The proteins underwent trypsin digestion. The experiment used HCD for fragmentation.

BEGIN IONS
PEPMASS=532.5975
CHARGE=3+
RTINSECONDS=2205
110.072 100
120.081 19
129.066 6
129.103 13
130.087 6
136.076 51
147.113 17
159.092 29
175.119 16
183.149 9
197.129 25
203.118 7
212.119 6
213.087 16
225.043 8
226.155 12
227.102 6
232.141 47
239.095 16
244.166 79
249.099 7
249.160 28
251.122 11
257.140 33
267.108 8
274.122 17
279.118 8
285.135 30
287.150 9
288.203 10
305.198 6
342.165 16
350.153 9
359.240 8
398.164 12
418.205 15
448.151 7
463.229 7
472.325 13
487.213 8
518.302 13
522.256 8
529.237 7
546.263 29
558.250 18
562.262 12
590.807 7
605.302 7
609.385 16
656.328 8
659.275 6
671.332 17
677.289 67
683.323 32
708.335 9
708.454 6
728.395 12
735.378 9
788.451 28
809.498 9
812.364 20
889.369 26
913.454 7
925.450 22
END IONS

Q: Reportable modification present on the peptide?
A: No.

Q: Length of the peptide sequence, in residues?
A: 14 residues in total.

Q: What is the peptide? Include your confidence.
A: HFMAAILEHQADGR
Estimated probability: 0.99

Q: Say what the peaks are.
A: immonium H = 110.072; immonium F = 120.081; y1 = 175.119; y2 = 232.141; int(EH-18) = 249.099; int(FM-28) = 251.122; a2 = 257.140; int(EH) = 267.108; int(MAA) = 274.122; int(FM) = 279.118; b2 = 285.135; y6^2 = 342.165; int(FMA) = 350.153; b3-18 = 398.164; y4 = 418.205; y8^2 = 463.229; b4 = 487.213; y5-17 = 529.237; y5 = 546.263; b5 = 558.250; y11^2 = 590.807; y12^2 = 656.328; b6 = 671.332; y6 = 683.323; y7 = 812.364; b8 = 913.454; y8 = 925.450

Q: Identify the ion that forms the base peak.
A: Peak m/z 110.072 -> immonium H: the immonium ion of histidine.